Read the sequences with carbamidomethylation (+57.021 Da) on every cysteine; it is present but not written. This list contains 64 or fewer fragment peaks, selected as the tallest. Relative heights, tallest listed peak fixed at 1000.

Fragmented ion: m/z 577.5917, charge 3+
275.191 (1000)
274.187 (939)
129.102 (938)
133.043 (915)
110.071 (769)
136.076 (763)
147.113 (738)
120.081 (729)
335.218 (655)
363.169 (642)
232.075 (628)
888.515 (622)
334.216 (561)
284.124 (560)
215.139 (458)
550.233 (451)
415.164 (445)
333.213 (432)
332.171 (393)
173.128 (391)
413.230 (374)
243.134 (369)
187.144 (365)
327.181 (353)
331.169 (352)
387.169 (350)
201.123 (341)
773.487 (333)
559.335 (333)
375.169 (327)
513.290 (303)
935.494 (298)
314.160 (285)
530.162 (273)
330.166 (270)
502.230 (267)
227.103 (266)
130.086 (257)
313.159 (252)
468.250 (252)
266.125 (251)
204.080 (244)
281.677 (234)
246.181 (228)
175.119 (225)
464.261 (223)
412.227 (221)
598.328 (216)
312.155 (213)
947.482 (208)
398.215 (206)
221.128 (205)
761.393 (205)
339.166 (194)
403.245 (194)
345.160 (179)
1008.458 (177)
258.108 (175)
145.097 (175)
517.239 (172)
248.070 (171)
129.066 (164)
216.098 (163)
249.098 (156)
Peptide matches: {"LSCTFNSCYTVNHK": 0.90}
Elemental formula: C73H111N21O24S2
Mass error: -1.1 ppm
Cleavages seen: 6 of 13
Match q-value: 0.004
From protein: Sodium channel regulatory subunit beta-2 (SCN2B, E1B757)
Position in protein: 48-61
Species: Bos taurus
Labelled peaks:
y1-H2O 129.102
imm(C(cam)) 133.043
imm(H) 110.071
imm(Y) 136.076
y1 147.113
imm(F) 120.081
a2 173.128
b2 201.123
y1-NH3 130.086
y5 598.328
y3 398.215
y6 761.393
y8 1008.458

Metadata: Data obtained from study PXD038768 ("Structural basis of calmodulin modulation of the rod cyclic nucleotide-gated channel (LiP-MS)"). The sample is from Bos taurus. Limited proteolysis coupled to mass spectrometry (LiP-MS) was used to map structural changes in the rod cyclic nucleotide-gated channel when it binds calmodulin, directly in native bovine rod outer segment membranes. Membrane suspensions were incubated with increasing amounts of calmodulin (0-3 ug) and briefly digested with proteinase K (LiP), or mock-treated with water as trypsin-only controls, in quadruplicates. Conditions of this sample: material: rod outer segment membranes. enzyme=trypsin. Data were collected with HCD fragmentation on Orbitrap Exploris 480.